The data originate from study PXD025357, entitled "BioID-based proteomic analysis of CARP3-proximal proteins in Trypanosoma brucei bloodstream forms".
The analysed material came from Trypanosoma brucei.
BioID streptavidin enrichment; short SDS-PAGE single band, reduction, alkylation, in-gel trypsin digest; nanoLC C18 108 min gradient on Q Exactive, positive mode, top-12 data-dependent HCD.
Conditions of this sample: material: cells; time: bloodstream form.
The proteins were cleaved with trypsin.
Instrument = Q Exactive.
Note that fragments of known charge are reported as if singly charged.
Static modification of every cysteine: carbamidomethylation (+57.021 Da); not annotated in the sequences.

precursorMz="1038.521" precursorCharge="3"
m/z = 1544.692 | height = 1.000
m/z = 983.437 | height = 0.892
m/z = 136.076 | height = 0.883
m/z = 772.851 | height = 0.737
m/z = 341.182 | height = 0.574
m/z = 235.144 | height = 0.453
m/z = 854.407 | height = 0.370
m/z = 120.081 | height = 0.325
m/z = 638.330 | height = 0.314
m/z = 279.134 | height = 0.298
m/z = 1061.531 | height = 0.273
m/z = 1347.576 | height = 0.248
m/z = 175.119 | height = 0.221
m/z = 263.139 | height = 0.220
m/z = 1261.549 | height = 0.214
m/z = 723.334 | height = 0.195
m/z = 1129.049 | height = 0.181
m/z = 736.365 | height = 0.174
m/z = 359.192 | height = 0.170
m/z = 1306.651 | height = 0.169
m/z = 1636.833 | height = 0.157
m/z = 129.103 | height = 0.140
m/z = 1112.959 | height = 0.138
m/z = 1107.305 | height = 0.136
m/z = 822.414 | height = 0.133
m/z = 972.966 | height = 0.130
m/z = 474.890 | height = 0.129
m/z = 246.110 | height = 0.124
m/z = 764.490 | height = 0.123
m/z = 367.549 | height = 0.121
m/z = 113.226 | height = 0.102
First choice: TGSLIANSLAATAVLADPSNSAHEVAAGEYGR
Match confidence: 0.60
Alternative assignments: none of these - 0.40
Precursor neutral mass: 3112.541 Da
Explained peaks:
175.119 → y1
723.334 → y7
822.414 → y8
1544.692 → y15
772.851 → y15(2+)
1129.049 → y23(2+)
246.110 → b3
359.192 → b4
341.182 → b4-18
136.076 → immonium Y